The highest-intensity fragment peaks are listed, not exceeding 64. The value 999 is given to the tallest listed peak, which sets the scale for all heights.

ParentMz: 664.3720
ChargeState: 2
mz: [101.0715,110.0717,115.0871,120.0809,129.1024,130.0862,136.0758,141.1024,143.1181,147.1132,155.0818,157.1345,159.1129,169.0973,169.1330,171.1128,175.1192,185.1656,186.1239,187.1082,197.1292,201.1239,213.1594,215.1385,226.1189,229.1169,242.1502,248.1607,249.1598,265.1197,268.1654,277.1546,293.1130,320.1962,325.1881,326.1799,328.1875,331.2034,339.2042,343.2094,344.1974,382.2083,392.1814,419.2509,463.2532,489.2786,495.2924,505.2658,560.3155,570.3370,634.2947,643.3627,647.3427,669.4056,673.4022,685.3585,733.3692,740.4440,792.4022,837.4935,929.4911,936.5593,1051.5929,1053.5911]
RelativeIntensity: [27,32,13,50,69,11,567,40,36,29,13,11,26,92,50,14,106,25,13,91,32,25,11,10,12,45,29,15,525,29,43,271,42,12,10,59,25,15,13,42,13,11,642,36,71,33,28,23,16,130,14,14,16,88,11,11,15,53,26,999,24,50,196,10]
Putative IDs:
#1 YIDVPAVGGLPAR (confidence 0.99)
Mods: none | Precursor error: -0.1 ppm | Explained intensity: 83% | Backbone bonds with an ion: 8 of 12 | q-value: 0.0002 | Observed mass: 1326.729 Da | Residues the ladder does not order: Y1-I2, G8-L10, P11-A12
Peaks accounted for:
837.4935 y9+
392.1814 b3+
136.0758 imm Y
249.1598 a2+
277.1546 b2+
1051.5929 y11+
570.3370 y6+
175.1192 y1+
169.0973 internal-PA
669.4056 y7+
326.1799 y3-NH3+
740.4440 y8+
936.5593 y10+
169.1330 internal-VP-CO
229.1169 internal-ID
268.1654 internal-VPA
343.2094 y3+
141.1024 internal-PA-CO
419.2509 y9++
143.1181 internal-AV-CO
197.1292 internal-VP
495.2924 internal-PAVGGL
328.1875 internal-IDV
201.1239 internal-ID-CO
171.1128 internal-AV
339.2042 internal-GLPA
382.2083 internal-PAVGG
325.1881 internal-PAVG

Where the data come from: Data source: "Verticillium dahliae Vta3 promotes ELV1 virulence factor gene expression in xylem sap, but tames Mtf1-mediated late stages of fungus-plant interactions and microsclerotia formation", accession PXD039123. The sample originates from Verticillium dahliae JR2. Digestion: trypsin. Tandem mass spectra were obtained on Q Exactive HF. These are deconvoluted peaks, so an ion of higher charge, the precursor included, can appear at its 1+ m/z.